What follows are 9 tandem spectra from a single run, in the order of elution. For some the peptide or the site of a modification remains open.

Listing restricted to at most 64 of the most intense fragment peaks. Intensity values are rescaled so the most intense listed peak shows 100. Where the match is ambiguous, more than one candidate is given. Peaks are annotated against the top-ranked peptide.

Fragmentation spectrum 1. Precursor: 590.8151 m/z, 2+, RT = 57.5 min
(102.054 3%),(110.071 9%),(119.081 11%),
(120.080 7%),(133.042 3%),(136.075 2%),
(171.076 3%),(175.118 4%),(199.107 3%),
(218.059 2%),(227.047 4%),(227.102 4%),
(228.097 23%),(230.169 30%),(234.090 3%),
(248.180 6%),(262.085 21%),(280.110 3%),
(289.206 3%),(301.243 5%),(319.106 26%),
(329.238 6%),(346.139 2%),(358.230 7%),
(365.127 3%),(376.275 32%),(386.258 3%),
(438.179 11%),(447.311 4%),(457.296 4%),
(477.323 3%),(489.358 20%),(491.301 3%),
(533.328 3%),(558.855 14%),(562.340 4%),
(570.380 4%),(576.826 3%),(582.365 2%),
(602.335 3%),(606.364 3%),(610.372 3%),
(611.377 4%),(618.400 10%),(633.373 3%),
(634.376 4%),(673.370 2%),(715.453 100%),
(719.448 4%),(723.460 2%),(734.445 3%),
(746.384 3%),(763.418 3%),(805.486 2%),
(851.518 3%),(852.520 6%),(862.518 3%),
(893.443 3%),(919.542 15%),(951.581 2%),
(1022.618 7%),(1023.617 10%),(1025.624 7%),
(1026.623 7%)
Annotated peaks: {"102.05": "imm E", "120.08": "imm F", "133.04": "imm C(cam)", "199.11": "int(PE-CO)", "218.06": "int(C[+57.0215]G)", "227.10": "int(PE)", "230.17": "whole tag", "234.09": "a2", "262.09": "b2", "319.11": "b3", "358.23": "y4 2+", "365.13": "int(C[+57.0215]GF)", "376.28": "y1", "489.36": "y2", "618.40": "y3", "715.45": "y4", "862.52": "y5", "919.54": "y6"}
Rank 1: TC[+57.0215]GFPEIK[+229.1629]
Confidence in the match: 0.99
Precursor error: -0.4 ppm; Bonds covered: 6 of 7; Taxon: Felis catus; Residues whose order the peaks leave open: T1-C2

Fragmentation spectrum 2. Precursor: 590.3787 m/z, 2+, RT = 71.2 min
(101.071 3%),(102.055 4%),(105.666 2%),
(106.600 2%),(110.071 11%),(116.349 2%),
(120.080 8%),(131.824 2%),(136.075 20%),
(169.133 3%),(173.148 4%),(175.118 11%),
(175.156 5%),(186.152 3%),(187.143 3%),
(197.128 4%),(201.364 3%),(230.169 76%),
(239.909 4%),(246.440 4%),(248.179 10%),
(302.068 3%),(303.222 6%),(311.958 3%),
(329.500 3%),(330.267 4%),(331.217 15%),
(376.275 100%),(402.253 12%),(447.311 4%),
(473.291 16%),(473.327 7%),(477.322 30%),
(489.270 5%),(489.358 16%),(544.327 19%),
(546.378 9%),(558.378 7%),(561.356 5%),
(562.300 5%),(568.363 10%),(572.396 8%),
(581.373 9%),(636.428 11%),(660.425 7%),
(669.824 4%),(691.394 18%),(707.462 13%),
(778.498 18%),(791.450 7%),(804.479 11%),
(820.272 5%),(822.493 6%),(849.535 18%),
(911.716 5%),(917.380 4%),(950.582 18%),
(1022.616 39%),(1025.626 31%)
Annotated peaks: {"120.08": "imm F", "230.17": "whole tag", "303.22": "a1", "331.22": "b1", "376.28": "y1", "402.25": "b2", "473.29": "b3", "489.36": "y2", "544.33": "b4", "581.37": "parent-H2O 2+", "636.43": "y3", "691.39": "b5", "707.46": "y4", "778.50": "y5", "804.48": "b6", "849.54": "y6"}
Rank 1: [+229.1629]-TAAAFLK[+229.1629]
Confidence in the match: 0.99
Precursor error: -0.0 ppm; Bonds covered: 6 of 6; Cleavage: one end was not made by the enzyme; Residues whose order the peaks leave open: none

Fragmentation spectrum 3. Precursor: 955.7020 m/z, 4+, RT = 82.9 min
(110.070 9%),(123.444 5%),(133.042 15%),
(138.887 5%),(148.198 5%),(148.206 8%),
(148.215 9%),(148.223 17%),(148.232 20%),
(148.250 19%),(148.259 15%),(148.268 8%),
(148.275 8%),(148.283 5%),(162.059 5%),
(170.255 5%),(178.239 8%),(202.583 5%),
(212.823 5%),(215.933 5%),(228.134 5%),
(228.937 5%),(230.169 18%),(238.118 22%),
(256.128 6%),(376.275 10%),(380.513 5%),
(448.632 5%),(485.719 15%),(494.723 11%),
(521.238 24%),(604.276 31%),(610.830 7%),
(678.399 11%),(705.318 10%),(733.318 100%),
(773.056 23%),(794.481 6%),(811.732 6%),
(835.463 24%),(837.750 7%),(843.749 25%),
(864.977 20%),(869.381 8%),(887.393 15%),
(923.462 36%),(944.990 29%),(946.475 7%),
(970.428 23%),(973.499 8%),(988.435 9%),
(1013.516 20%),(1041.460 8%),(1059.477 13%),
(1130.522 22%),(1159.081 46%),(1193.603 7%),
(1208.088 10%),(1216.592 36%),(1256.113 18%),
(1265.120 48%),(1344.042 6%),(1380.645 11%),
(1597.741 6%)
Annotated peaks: {"110.07": "imm H", "133.04": "imm C(cam)", "230.17": "whole tag", "238.12": "int(PGT-H2O)", "256.13": "int(PGT)", "604.28": "b4", "678.40": "y9 2+", "733.32": "b5", "773.06": "y18 3+", "835.46": "y7", "843.75": "y20 3+", "864.98": "y13 2+", "869.38": "b7-H2O", "887.39": "b7", "944.99": "y14 2+", "970.43": "b8-H2O", "988.44": "b8", "1013.52": "y15 2+", "1041.46": "b9-H2O", "1059.48": "b9", "1130.52": "b10", "1159.08": "y18 2+", "1208.09": "y19-NH3 2+", "1216.59": "y19 2+", "1256.11": "y20-H2O 2+", "1265.12": "y20 2+", "1380.65": "y22 2+", "1597.74": "b26 2+"}
Rank 1: [+229.1629]-DGSDEPGTAAC[+57.0215]PN[+0.9840]GSFHC[+57.0215]TNTGYK[+229.1629]PLYISSR as its M+1 isotope
Confidence in the match: 0.90
Bonds covered: 15 of 30; Taxon: Felis catus; Residues whose order the peaks leave open: D1-D4, P6-G7, G14-F16, T19-G22, Y23-K24, P25-L26, Y27-R31

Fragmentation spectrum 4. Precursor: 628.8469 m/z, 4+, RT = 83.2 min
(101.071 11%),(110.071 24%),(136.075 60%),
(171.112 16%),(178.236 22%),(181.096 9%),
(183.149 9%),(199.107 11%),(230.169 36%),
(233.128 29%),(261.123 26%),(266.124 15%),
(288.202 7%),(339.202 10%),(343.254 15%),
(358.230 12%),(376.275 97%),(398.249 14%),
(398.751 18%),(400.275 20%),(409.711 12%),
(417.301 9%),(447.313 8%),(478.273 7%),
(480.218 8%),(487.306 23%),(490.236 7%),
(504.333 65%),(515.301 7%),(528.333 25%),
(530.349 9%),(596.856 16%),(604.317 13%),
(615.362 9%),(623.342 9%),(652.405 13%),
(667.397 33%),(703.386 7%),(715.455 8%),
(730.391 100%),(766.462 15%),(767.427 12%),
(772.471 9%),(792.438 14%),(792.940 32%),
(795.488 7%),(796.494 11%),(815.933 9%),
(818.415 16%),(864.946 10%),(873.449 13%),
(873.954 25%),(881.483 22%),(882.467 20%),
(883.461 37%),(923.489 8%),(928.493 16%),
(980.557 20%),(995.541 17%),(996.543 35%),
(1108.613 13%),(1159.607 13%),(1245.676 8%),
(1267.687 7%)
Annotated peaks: {"101.07": "imm Q", "110.07": "imm H", "136.08": "imm Y", "171.11": "int(PT-CO)", "181.10": "int(PT-H2O)", "199.11": "int(PT)", "230.17": "whole tag", "266.12": "int(QH)", "339.20": "int(PLQ)", "343.25": "b1", "376.28": "y1", "400.28": "b2", "480.22": "int(HQVD)", "487.31": "y2-NH3", "504.33": "y2", "528.33": "b3", "604.32": "int(PLQHQ)", "615.36": "b4", "623.34": "y8 2+", "667.40": "y3", "703.39": "int(PLQHQV)", "730.39": "b5", "766.46": "y4", "792.44": "y11 2+", "792.94": "y11 2+ isotope", "815.93": "b13 2+", "864.95": "b14-NH3 2+", "873.45": "b14 2+", "873.95": "b14 2+ isotope", "881.48": "y5", "928.49": "b7", "980.56": "y6", "1108.61": "y7", "1245.68": "y8"}
Rank 1: [+229.1629]-LGQSDPTPLQHQVDVYQK[+229.1629] as its M+1 isotope
Confidence in the match: 0.99
Bonds covered: 14 of 17; Taxon: Felis catus; Residues whose order the peaks leave open: P6-T7, P8-Q10

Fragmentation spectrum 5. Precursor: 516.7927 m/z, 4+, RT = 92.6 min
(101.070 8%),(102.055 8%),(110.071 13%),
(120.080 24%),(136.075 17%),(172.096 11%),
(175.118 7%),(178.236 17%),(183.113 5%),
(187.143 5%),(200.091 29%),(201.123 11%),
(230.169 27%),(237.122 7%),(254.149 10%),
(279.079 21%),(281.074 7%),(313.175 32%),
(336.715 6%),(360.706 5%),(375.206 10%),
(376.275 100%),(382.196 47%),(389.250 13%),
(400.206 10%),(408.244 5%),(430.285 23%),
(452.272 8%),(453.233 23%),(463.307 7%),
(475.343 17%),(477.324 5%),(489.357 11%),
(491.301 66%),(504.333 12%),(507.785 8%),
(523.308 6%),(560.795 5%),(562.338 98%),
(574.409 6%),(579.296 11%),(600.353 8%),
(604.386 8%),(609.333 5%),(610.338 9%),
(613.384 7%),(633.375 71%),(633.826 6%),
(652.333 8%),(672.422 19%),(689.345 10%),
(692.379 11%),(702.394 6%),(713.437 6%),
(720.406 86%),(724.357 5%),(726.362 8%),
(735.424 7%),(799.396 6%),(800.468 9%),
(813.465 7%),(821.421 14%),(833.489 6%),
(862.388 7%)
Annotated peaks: {"101.07": "imm Q", "102.06": "imm E", "136.08": "imm Y", "230.17": "whole tag", "336.72": "y4 2+", "376.28": "y1", "504.33": "y2", "579.30": "b3", "672.42": "y4", "692.38": "b4", "821.42": "b5"}
Rank 1: [+229.1629]-EGYLQ[+0.9840]IGATTQPAQK[+229.1629]
Confidence in the match: 0.40
Close rivals: [+229.1629]-EGYLQIGATTQPAQK[+229.1629] as its M+1 isotope (0.25)
The extra dalton could be deamidation or an isotope peak.

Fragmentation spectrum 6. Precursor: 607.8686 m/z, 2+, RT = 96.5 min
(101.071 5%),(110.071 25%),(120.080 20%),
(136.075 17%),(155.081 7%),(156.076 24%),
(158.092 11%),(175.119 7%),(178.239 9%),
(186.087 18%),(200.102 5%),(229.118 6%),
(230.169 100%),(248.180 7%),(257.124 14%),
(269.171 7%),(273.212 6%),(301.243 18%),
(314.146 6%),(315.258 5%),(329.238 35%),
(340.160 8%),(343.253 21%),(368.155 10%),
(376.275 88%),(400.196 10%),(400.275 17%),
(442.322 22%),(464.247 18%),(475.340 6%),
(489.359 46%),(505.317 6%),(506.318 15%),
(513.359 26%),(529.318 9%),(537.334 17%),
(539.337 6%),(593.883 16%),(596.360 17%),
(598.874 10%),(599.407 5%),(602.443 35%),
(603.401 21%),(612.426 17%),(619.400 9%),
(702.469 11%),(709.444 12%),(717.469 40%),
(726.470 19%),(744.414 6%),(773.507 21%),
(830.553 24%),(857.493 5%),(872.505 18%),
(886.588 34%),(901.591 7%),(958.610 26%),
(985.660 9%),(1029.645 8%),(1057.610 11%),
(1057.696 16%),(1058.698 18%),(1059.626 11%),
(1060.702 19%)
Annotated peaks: {"158.09": "a2", "186.09": "b2", "200.10": "int(AAG)", "230.17": "whole tag", "257.12": "b3", "314.15": "b4", "368.16": "b5-NH3", "376.28": "y1", "489.36": "y2", "506.32": "y8-H2O 2+", "602.44": "y3", "717.47": "y4", "830.55": "y5", "901.59": "y6", "958.61": "y7", "1029.65": "y8"}
Rank 1: NAAGALDLLK[+229.1629]
Confidence in the match: 0.99
Precursor error: -0.6 ppm; Bonds covered: 8 of 9; Taxon: Felis catus; Residues whose order the peaks leave open: N1-A2

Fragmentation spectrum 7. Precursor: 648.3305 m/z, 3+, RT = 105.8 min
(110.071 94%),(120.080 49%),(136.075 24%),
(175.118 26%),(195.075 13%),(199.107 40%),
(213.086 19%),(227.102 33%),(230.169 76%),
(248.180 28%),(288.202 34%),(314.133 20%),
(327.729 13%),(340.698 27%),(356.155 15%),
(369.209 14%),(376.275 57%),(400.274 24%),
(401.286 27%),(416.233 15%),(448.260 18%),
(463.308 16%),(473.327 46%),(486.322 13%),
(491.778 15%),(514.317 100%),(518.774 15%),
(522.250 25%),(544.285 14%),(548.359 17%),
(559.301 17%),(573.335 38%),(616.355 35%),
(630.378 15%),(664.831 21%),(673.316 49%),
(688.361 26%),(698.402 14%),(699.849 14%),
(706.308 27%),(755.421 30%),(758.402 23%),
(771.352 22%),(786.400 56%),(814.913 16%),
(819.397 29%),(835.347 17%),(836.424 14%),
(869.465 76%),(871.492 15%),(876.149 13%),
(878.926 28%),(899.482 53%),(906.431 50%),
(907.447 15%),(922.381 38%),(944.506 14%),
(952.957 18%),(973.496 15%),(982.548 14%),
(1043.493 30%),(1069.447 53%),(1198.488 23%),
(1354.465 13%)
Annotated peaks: {"110.07": "imm H", "175.12": "y1", "230.17": "whole tag", "288.20": "y2", "401.29": "y3", "416.23": "b2", "518.77": "b7 2+", "522.25": "y9 2+", "573.34": "y5", "673.32": "b4", "688.36": "y6", "758.40": "a5", "771.35": "b12 2+", "786.40": "b5", "819.40": "y7", "871.49": "a6", "899.48": "b6", "906.43": "y8", "1043.49": "y9"}
Rank 1: [+229.1629]-EGPC[+57.0215]LIHSMN[+0.9840]GDLLR as its M+1 isotope
Confidence in the match: 0.90
Bonds covered: 11 of 14; Taxon: Felis catus; Residues whose order the peaks leave open: E1-G2, P3-C4, G11-D12

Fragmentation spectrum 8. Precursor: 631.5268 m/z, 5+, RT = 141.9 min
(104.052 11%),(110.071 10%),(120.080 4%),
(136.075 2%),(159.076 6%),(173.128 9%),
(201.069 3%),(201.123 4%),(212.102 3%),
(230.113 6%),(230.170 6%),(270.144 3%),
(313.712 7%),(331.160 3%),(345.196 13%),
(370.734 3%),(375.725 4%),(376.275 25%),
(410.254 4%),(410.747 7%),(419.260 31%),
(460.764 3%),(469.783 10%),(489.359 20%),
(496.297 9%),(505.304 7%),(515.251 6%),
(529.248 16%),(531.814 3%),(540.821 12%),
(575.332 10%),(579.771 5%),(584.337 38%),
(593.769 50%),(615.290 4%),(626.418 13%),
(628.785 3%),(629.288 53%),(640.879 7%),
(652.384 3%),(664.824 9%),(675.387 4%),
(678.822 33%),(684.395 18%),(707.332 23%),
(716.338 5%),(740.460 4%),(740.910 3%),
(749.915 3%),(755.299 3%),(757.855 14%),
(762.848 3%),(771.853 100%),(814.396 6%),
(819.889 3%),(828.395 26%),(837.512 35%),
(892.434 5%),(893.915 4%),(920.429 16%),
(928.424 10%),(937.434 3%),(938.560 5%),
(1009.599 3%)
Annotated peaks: {"104.05": "imm M", "110.07": "imm H", "120.08": "imm F", "159.08": "int(SA)", "173.13": "int(SL-CO)", "201.12": "int(SL)", "212.10": "int(PN)", "230.11": "int(SAA)", "230.17": "whole tag", "270.14": "int(ATP)", "313.71": "y3 2+", "331.16": "int(SAAT)", "345.20": "b1", "370.73": "y4 2+", "376.28": "y1", "410.75": "y5-NH3 2+", "419.26": "y5 2+", "469.78": "y6 2+", "489.36": "y2", "496.30": "y7-H2O 2+", "505.30": "y7 2+", "529.25": "b8 2+", "531.81": "y8-H2O 2+", "540.82": "y8 2+", "575.33": "y9-H2O 2+", "584.34": "y9 2+", "593.77": "b9 2+", "626.42": "y3", "629.29": "b10 2+", "640.88": "y10 2+", "675.39": "y11-H2O 2+", "678.82": "b11 2+", "684.40": "y11 2+", "707.33": "b12 2+", "716.34": "b5", "740.46": "y4", "740.91": "y12-H2O 2+", "749.92": "y12 2+", "762.85": "b13-H2O 2+", "771.85": "b13 2+", "819.89": "b14-NH3 2+", "828.40": "b14 2+", "837.51": "y5", "892.43": "a7", "893.92": "b15 2+", "920.43": "b7", "928.42": "b16-H2O 2+", "937.43": "b16 2+", "938.56": "y6", "1009.60": "y7"}
Rank 1: [+229.1629]-N[+0.9840]GANEGFHEAVGEIMSLSAATPNHLK[+229.1629]
Confidence in the match: 0.99
Precursor error: +0.3 ppm; Bonds covered: 21 of 25; Residues whose order the peaks leave open: G2-E5, G6-F7

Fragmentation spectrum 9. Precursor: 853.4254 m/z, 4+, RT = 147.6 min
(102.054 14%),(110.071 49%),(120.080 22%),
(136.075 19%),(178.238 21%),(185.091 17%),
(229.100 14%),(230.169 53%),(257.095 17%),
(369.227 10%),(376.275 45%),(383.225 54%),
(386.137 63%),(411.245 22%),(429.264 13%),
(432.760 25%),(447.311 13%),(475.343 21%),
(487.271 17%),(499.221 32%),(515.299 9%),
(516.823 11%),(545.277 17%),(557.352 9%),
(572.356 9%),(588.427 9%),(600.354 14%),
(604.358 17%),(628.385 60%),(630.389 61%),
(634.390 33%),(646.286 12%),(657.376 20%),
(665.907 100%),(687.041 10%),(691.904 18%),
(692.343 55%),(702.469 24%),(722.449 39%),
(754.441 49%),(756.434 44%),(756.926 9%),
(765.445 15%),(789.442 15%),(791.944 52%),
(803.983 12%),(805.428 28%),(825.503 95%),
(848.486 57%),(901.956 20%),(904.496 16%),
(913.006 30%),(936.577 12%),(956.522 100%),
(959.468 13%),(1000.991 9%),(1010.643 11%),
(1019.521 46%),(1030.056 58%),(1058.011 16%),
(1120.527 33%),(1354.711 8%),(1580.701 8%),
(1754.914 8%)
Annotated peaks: {"102.05": "imm E", "110.07": "imm H", "120.08": "imm F", "136.08": "imm Y", "230.17": "whole tag", "411.25": "y3", "545.28": "b3", "604.36": "y8 2+", "692.34": "b4", "805.43": "b5", "901.96": "y13 2+", "904.50": "b6", "959.47": "y14 2+", "1019.52": "b7"}
Rank 1: [+229.1629]-AEDFIVDVINM[+15.9949]DYGMEDK[+229.1629]NPIDHVR as its M+1 isotope
Confidence in the match: 0.90
Bonds covered: 9 of 24; Taxon: Felis catus; Residues whose order the peaks leave open: A1-D3, V8-M11, Y13-D17, K18-D22, H23-R25

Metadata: This sample is of Felis catus origin. The sample: material: kidney cortex. The peptides result from digestion with trypsin. The instrument used was Orbitrap Fusion Lumos.